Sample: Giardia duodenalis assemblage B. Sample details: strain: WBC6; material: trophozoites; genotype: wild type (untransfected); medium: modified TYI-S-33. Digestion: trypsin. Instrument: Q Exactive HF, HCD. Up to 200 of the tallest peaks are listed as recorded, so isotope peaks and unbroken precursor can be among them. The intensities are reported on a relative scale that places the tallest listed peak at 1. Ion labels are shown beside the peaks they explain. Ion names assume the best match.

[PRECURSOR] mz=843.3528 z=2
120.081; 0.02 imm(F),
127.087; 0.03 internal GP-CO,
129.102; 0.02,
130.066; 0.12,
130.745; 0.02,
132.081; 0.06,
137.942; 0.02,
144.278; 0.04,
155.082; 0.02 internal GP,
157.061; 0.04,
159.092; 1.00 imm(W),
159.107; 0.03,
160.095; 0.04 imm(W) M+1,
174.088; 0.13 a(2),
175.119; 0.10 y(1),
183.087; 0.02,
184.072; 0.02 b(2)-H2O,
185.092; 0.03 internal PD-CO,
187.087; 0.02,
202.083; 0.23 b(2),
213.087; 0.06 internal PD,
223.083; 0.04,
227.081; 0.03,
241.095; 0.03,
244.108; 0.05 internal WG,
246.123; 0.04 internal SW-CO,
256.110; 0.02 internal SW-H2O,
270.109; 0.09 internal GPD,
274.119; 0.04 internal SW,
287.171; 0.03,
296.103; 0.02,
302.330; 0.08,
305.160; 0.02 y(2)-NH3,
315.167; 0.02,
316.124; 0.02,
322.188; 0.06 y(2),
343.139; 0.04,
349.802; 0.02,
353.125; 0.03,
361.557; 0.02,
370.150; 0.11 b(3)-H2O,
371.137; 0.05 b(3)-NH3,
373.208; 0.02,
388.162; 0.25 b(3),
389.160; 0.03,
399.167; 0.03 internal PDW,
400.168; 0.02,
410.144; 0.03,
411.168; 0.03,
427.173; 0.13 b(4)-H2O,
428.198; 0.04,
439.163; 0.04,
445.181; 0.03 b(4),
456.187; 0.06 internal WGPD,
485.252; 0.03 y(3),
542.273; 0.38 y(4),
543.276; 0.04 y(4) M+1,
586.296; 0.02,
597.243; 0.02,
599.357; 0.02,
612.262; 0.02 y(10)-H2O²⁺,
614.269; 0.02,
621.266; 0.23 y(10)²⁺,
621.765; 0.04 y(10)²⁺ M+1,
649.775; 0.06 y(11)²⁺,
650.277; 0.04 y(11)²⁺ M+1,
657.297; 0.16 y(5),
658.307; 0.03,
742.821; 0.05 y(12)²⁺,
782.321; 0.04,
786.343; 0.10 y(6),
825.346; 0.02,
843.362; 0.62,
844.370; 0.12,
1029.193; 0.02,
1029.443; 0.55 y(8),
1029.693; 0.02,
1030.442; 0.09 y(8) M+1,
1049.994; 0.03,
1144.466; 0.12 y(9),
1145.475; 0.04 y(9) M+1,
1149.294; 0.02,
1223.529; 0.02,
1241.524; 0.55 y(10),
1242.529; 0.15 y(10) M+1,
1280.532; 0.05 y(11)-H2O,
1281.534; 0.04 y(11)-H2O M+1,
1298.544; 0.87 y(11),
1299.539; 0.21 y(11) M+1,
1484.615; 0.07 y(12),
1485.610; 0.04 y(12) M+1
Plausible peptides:
- NSWGPDWGEDGYFR: very high, 99%
Mods: none; Molecular formula: C77H96N20O24; Calculated mass: 1684.6906 Da; Intensity explained: 77%; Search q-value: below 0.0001